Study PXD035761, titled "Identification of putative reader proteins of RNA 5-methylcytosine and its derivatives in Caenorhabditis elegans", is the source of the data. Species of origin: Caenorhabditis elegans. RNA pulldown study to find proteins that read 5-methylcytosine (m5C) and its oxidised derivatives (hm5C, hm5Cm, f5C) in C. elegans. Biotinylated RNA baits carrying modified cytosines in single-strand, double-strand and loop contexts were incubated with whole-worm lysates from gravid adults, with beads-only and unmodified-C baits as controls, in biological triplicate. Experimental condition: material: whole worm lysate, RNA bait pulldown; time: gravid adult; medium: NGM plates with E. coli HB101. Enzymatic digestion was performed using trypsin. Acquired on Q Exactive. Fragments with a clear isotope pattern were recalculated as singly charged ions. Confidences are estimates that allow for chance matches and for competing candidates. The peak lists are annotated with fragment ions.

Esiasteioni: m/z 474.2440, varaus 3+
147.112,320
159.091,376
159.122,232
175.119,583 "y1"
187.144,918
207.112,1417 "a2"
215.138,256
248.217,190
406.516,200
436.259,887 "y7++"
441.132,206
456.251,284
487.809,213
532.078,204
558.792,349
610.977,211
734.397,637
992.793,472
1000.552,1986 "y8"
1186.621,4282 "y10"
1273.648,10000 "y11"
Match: FSADEARDLIQR, probability 0.90
Formula: C60H97N19O21; Theoretical neutral mass: 1419.7106 Da; Share of listed intensity explained: 79%; Cleavages seen: 5 of 11; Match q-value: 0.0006; Source protein: Pre-mRNA-splicing factor 8 homolog (prp-8, P34369); Position in protein: 1093-1104; Order taken from the database: A3-D4, A6-Q11